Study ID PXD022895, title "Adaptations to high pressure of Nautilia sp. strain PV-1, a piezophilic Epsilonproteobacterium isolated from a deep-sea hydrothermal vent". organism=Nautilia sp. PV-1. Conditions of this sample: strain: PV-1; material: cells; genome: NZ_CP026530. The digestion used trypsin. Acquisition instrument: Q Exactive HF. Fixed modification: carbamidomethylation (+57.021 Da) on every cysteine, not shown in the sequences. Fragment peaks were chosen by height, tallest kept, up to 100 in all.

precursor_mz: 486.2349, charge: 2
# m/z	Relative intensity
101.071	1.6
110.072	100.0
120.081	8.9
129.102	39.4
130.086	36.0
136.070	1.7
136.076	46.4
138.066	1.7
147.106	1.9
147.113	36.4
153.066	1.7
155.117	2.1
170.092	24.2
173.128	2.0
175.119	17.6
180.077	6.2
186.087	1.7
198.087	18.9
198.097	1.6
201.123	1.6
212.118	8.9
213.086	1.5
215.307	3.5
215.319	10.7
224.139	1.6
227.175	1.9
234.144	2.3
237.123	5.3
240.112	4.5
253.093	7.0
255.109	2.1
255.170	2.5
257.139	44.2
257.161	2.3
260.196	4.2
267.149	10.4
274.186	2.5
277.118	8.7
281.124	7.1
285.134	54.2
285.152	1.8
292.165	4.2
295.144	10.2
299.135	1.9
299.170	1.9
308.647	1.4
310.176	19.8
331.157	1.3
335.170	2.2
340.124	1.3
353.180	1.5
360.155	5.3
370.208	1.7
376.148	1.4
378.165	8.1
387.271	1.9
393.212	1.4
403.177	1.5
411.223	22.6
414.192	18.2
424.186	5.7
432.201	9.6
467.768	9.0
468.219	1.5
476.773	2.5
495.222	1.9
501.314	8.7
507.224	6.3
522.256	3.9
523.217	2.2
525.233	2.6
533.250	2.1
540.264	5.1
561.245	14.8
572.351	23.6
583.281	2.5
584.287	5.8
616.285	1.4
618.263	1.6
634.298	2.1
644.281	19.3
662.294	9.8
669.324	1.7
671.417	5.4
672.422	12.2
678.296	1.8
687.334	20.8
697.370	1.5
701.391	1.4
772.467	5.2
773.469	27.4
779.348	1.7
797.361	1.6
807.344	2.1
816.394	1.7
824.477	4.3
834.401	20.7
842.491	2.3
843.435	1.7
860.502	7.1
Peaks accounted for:
147.113 → y_1
310.176 → y_2
411.223 → y_3
540.264 → y_4
687.334 → y_5
834.401 → y_6
285.134 → b_2
432.201 → b_3
561.245 → b_4
281.124 → b_4++
662.294 → b_5
129.102 → y_1-H2O
130.086 → y_1-NH3
292.165 → y_2-H2O
393.212 → y_3-H2O
522.256 → y_4-H2O
669.324 → y_5-H2O
816.394 → y_6-H2O
414.192 → b_3-H2O
644.281 → b_5-H2O
807.344 → b_6-H2O
257.139 → a_2
533.250 → a_4
634.298 → a_5
267.149 → internal-FF-CO
277.118 → internal-FE
295.144 → internal-FF
360.155 → internal-FET-H2O
378.165 → internal-FET
424.186 → internal-FFE
525.233 → internal-FFET
110.072 → H immonium
120.081 → F immonium
136.076 → Y immonium
Best candidate: HFFETYK - 99%
Theoretical neutral mass: 970.4549 Da; Error: +0.4 ppm; Explained intensity: 66%; Bonds covered: 6 of 6; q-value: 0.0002; Protein: Inorganic pyrophosphatase (ppa, B9L9V2); Protein positions: 135-141; Measured neutral mass: 970.455 Da; Residues the ladder does not order: none